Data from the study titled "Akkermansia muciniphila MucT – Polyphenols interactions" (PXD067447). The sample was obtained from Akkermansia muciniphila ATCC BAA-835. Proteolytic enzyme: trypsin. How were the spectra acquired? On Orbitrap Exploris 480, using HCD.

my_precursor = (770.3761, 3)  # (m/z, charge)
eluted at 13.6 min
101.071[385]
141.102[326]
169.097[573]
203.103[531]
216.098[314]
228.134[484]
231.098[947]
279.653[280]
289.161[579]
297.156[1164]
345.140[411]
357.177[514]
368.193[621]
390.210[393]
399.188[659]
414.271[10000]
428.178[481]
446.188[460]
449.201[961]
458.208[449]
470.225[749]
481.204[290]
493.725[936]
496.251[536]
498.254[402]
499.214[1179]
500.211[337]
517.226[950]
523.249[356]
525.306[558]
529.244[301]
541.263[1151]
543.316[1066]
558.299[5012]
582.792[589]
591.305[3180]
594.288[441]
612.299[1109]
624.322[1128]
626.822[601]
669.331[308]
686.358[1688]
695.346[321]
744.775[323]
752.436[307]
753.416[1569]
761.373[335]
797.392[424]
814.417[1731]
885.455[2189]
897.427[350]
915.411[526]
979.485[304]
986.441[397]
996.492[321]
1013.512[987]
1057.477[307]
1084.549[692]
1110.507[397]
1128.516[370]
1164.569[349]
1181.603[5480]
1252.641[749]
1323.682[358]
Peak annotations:
m/z 101.071: immonium Q
m/z 141.102: internal AP-CO
m/z 169.097: internal AP
m/z 203.103: a2
m/z 216.098: internal NT
m/z 231.098: b2
m/z 279.653: y6^2+
m/z 289.161: y3
m/z 297.156: internal PAQ
m/z 345.140: b3
m/z 368.193: internal APAQ
m/z 390.210: y4
m/z 399.188: internal PATE
m/z 428.178: b4-H2O
m/z 446.188: b4
m/z 470.225: internal PATEA
m/z 496.251: internal PAQAQ
m/z 498.254: y10-H2O^2+
m/z 499.214: b5-H2O
m/z 517.226: b5
m/z 541.263: internal PATEAA
m/z 558.299: y6
m/z 582.792: y12-NH3^2+
m/z 591.305: y12^2+
m/z 626.822: y13^2+
m/z 669.331: y7-NH3
m/z 686.358: y7
m/z 797.392: y8-NH3
m/z 814.417: y8
m/z 885.455: y9
m/z 915.411: b9
m/z 986.441: b10
m/z 996.492: y10-NH3
m/z 1013.512: y10
m/z 1057.477: b11
m/z 1084.549: y11
m/z 1110.507: b12-H2O
m/z 1128.516: b12
m/z 1164.569: y12-NH3
m/z 1181.603: y12
m/z 1252.641: y13
m/z 1323.682: y14
Peptide call: TENTAPATEAAAPAQAQQPATGGR
Conf.: 99%
Competing matches: none found
Theoretical neutral mass: 2308.1044 Da; Mass error: +0.9 ppm; Share of listed intensity explained: 64%; Cleavages seen: 16 of 23; Protein's organism: Akkermansia muciniphila; Peptide ends: one end was not made by the enzyme